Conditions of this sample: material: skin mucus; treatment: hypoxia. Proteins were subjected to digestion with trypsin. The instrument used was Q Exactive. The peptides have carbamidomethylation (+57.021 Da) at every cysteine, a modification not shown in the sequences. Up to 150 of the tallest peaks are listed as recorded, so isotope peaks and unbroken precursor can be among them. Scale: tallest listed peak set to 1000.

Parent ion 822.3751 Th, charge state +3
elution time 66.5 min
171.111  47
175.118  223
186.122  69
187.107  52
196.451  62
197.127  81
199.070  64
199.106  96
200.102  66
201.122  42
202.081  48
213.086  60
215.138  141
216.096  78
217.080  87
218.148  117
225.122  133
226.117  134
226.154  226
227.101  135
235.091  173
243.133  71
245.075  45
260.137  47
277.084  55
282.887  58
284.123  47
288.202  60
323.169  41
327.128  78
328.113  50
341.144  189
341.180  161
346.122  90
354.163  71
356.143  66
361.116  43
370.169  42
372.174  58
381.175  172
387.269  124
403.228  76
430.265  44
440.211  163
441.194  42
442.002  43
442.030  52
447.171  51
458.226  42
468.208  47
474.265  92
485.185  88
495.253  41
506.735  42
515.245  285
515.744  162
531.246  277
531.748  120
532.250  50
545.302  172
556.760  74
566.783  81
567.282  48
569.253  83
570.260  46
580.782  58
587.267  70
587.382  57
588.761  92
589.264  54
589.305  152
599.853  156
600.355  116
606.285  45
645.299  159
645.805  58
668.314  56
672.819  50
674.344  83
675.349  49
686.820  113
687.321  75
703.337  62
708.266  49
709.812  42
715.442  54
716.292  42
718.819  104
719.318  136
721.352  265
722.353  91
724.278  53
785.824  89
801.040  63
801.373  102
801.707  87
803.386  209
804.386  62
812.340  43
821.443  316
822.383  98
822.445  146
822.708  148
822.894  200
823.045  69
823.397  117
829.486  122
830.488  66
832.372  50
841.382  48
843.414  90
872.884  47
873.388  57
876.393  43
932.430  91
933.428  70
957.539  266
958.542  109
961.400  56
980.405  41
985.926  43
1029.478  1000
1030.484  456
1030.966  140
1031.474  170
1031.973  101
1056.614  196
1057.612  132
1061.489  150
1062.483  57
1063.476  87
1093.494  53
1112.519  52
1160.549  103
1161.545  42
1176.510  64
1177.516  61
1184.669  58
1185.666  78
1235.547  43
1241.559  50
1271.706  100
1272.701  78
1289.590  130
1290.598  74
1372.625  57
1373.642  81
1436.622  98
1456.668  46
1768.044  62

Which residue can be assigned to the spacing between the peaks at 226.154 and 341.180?
The gap is 115.026, which matches aspartate (D), residue mass 115.027.

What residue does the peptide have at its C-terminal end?
K, that is, lysine.

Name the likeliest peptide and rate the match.
1. PKDPGPEPQDVEM(+15.99)PEEEAANAAK [near certain]

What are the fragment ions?
218.148 is y2, 403.228 is y4, 474.265 is y5, 545.302 is y6, 674.344 is y7, 803.386 is y8, 932.430 is y9, 1029.478 is y10, 515.245 is y10++, 1176.510 is y11, 588.761 is y11++, 872.884 is y16++, 985.926 is y18++, 226.154 is b2, 341.180 is b3, 495.253 is b5, 721.352 is b7, 1061.489 is b10, 531.246 is b10++, 1160.549 is b11, 580.782 is b11++, 1289.590 is b12, 645.299 is b12++, 1436.622 is b13, 718.819 is b13++, 201.122 is y2-NH3, 506.735 is y10-NH3++, 1112.519 is y11-CH4SO, 556.760 is y11-CH4SO++, 1241.559 is y12-CH4SO, 323.169 is b3-H2O, 703.337 is b7-H2O, 801.373 is b8-NH3, 1372.625 is b13-CH4SO, 709.812 is b13-H2O++, 801.040 is prec-CH4SO+++, 284.123 is int. GPE, 341.144 is int. PQD, 356.143 is int. PEE, 381.175 is int. PGPE, 440.211 is int. PQDV, 485.185 is int. PEEE, 569.253 is int. PQDVE, 606.285 is int. PGPEPQ, 716.292 is int. PQDVEM(+15.99), 515.744 is y10++ isotope, 531.748 is b10++ isotope, 532.250 is b10++ 2nd isotope, 570.260 is int. PQDVE isotope, 589.264 is y11++ isotope, 645.805 is b12++ isotope, 675.349 is y7 isotope, 719.318 is b13++ isotope, 722.353 is b7 isotope, 804.386 is y8 isotope, 873.388 is y16++ isotope, 933.428 is y9 isotope, 1030.484 is y10 isotope, 1062.483 is b10 isotope, 1161.545 is b11 isotope, 1177.516 is y11 isotope, 1290.598 is b12 isotope

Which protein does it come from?
26S proteasome non-ATPase regulatory subunit 3 (PSMD3, A0A671WHM3), residues 24 to 46.

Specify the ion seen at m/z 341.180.
The m/z 341.180 peak is b3, meaning the first 3 residues (PKD), charge 1+.

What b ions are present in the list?
b2, b3, b5, b7, b10, b11, b12 and b13.

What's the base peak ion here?
The ion y10 gives the peak at m/z 1029.478; it corresponds to the last 10 residues (PEEEAANAAK), charge 1+.